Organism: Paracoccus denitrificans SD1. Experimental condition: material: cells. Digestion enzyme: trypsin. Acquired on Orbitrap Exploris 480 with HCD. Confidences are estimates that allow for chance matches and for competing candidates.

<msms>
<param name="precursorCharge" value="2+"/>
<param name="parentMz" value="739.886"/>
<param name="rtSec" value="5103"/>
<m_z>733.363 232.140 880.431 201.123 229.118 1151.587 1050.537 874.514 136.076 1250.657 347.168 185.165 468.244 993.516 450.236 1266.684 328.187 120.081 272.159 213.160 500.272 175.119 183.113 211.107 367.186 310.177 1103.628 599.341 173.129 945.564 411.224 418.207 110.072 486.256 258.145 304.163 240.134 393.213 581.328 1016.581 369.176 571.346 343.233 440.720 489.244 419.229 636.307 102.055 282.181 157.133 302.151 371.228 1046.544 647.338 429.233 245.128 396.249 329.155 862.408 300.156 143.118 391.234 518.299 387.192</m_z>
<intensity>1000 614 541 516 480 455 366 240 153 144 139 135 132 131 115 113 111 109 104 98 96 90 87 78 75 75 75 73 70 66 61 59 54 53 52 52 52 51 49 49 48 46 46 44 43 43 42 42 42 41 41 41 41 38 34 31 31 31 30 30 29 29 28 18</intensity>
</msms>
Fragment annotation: y1+ +R at 175.119; y2+ +G at 232.140; y3+ +N[Deamidated] at 347.168; y4+ +A at 418.207; y5+ +A at 489.244; y6+ +F at 636.307; y7+ +P at 733.363; y7++ at 367.186; y8+ +F at 880.431; y8++ at 440.720; y9+ +L at 993.516; y10+ +G at 1050.537; y11+ +T at 1151.587; y12+ +V at 1250.657; b2+ +EV at 229.118; b3+ +V at 328.187; b4+ +T at 429.233; b5+ +G at 486.256; b6+ +L at 599.341; y3-H2O+ at 329.155; b2-H2O+ at 211.107; b3-H2O+ at 310.177; b4-H2O+ at 411.224; b5-H2O+ at 468.244; b6-H2O+ at 581.328; a1+ at 102.055; a2+ at 201.123; a6+ at 571.346; internal VTG-H2O at 240.134; internal FP at 245.128; internal VTG at 258.145; internal TGL at 272.159; internal VTGL at 371.228; internal TGLF at 419.229; Imm-F at 120.081
Top hit: EVVTGLFPFAAN[Deamidated]GR [99%]
Modifications: deamidation on N12; Chemical formula: C68H103N17O20; Monoisotopic mass: 1477.7565 Da; Intensity explained: 75%; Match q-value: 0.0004; Protein match: Dihydrolipoyl dehydrogenase (Pden_4760, A1BBC7); Taxon: Paracoccus denitrificans